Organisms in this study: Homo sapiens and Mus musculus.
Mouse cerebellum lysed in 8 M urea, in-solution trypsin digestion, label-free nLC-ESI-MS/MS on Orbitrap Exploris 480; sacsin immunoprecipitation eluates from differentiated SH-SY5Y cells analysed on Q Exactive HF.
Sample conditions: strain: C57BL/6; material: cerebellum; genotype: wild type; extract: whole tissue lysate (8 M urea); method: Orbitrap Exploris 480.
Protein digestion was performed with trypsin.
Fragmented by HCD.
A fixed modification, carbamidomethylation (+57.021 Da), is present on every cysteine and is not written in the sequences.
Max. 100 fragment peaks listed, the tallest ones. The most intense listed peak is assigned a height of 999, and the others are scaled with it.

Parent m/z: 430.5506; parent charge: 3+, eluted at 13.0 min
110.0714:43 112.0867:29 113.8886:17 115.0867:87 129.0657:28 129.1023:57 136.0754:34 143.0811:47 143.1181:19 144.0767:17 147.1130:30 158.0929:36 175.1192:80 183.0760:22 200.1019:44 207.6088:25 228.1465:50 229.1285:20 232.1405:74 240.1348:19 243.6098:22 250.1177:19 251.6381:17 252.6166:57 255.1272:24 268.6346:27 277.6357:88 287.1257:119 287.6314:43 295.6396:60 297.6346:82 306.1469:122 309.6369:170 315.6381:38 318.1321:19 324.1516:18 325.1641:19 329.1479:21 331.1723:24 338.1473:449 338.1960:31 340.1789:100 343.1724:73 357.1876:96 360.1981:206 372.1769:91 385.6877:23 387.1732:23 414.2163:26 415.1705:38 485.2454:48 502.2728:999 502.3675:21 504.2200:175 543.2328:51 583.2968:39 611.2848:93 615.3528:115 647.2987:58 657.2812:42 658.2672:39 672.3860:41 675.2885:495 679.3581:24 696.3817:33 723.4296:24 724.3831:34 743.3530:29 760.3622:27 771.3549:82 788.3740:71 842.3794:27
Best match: RAEM[Oxidation]NGLAAQGR [99%]
Mods: oxidation on M4
Molecular formula: C50H88N20O18S
Calculated mass: 1288.6306 Da
Precursor mass error: -0.5 ppm
Bonds covered: 9 of 11
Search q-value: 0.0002
Organism: Mus musculus
Precursor neutral mass: 1288.630 Da
Annotation: Imm-R-17 (112.0867) | int. AA-28 (115.0867) | int. AA (143.0811) | y1-17 (158.0929) | y1 (175.1192) | int. AQ (200.1019) | y4-17(2+) (207.6088) | b2 (228.1465) | y2 (232.1405) | b4-18(2+) (243.6098) | y5(2+) (251.6381) | b4(2+) (252.6166) | b5(2+) (309.6369) | b6-18(2+) (329.1479) | b6(2+) (338.1473) | y3-17 (343.1724) | b3 (357.1876) | y3 (360.1981) | b7-18(2+) (385.6877) | y4-17 (414.2163) | y5-17 (485.2454) | y5 (502.2728) | b4 (504.2200) | y6 (615.3528) | b6-18 (657.2812) | b6-17 (658.2672) | y7 (672.3860) | b6 (675.2885) | b7-17 (771.3549) | b7 (788.3740) | b8-17 (842.3794)